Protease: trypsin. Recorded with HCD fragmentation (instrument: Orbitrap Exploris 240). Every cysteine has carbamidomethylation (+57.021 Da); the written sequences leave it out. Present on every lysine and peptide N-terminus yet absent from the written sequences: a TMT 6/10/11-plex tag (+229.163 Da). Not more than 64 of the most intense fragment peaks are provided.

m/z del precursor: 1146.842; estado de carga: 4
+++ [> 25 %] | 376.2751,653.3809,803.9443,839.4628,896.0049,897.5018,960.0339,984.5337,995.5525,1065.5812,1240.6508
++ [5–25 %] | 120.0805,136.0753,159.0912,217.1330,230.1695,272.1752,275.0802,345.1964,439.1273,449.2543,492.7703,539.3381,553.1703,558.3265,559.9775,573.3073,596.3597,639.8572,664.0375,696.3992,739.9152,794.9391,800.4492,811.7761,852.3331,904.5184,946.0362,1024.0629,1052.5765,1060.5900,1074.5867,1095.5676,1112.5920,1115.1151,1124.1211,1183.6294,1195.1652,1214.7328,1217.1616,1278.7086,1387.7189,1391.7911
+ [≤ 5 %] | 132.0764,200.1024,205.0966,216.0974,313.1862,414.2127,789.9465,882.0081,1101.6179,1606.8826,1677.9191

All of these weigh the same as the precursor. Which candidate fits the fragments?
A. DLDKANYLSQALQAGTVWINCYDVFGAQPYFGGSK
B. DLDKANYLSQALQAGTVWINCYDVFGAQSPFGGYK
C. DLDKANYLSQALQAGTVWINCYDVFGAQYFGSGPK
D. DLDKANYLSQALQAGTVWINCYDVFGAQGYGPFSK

Candidate B. How many b and y ions does each candidate match? 26 for A, 32 for B, 26 for C and 26 for D.

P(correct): 99%
Interpreted peaks:
* 120.0805 = immonium F
* 136.0753 = immonium Y
* 159.0912 = immonium W
* 200.1024 = internal QA
* 205.0966 = internal FG
* 216.0974 = internal SQ
* 230.1695 = tag ion
* 275.0802 = internal NC
* 313.1862 = internal QAL
* 345.1964 = b1
* 376.2751 = y1
* 414.2127 = internal WIN
* 439.1273 = internal CYD
* 449.2543 = y6^2
* 492.7703 = y7^2
* 539.3381 = y2
* 553.1703 = internal NCYD
* 558.3265 = b6^2
* 573.3073 = b3
* 596.3597 = y3
* 639.8572 = b7^2
* 653.3809 = y4
* 696.3992 = b8^2
* 739.9152 = b9^2
* 794.9391 = b10-H2O^2
* 800.4492 = y5
* 803.9443 = b10^2
* 839.4628 = b11^2
* 896.0049 = b12^2
* 897.5018 = y6
* 960.0339 = b13^2
* 984.5337 = y7
* 995.5525 = b14^2
* 1024.0629 = b15^2
* 1065.5812 = b16-H2O^2
* 1074.5867 = b16^2
* 1095.5676 = y8-NH3
* 1112.5920 = y8
* 1115.1151 = b17-H2O^2
* 1124.1211 = b17^2
* 1183.6294 = y9
* 1217.1616 = b18^2
* 1240.6508 = y10
* 1278.7086 = b7
* 1387.7189 = y11
* 1391.7911 = b8
* 1606.8826 = b10
* 1677.9191 = b11